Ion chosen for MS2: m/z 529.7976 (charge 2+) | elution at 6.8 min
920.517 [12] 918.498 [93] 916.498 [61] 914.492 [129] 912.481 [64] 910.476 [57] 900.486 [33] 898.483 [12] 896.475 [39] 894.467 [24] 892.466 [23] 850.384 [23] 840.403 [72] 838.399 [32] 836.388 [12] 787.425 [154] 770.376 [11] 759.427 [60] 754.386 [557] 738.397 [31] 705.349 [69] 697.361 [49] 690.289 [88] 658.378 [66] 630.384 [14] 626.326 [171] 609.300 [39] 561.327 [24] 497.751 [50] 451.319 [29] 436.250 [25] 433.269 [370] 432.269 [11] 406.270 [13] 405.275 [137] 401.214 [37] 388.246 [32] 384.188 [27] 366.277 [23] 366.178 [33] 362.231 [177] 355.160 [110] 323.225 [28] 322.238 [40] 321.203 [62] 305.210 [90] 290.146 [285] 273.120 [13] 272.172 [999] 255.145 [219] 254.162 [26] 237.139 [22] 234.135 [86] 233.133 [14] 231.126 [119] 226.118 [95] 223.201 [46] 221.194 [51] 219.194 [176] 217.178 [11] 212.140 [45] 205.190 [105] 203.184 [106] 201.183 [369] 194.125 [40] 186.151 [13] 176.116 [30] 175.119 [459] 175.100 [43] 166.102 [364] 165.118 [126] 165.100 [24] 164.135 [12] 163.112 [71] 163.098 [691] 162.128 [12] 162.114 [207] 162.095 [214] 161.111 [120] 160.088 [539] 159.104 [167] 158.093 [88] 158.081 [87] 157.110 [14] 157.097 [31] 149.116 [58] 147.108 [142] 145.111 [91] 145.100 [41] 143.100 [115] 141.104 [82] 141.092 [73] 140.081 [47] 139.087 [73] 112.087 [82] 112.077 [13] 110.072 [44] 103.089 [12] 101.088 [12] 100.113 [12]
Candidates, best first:
* (itraq8)-GAPQEPR | secure, 99%
Mods: an iTRAQ 8-plex tag on the N-terminus
Molecular formula: C38[13C]7H75N14[15N]O14
Calculated mass: 1057.5823 Da
Precursor mass error: -1.6 ppm
Source protein: Glutaredoxin 3 (A0A3Q1FIE8)
Location: 142-148
Order not shown by the fragments: P3-Q4
What each peak is:
immonium R-17 112.09
y1-18 157.11
y1-17 158.09
y1 175.12
y2-18 254.16
y2-17 255.15
y2 272.17
tag ion 305.21
internal PQE 355.16
b1 362.23
y3-17 384.19
y3 401.21
a2 405.28
b2 433.27
y5-17 609.30
y5 626.33
a4 630.38
b4 658.38
y6 697.36
a5 759.43
b5 787.43

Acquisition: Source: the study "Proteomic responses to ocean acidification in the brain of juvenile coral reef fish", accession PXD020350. This sample is of Acanthochromis polyacanthus origin. The sample: material: whole brain; time: juvenile, 5 weeks old; extract: protein, tryptic peptides, SCX fractionated; mixed channels: control and elevated CO2 (short-term, long-term, inter-generational) for sensitive and tolerant parental phenotypes. The sample was digested using trypsin. The instrument used was Q Exactive HF.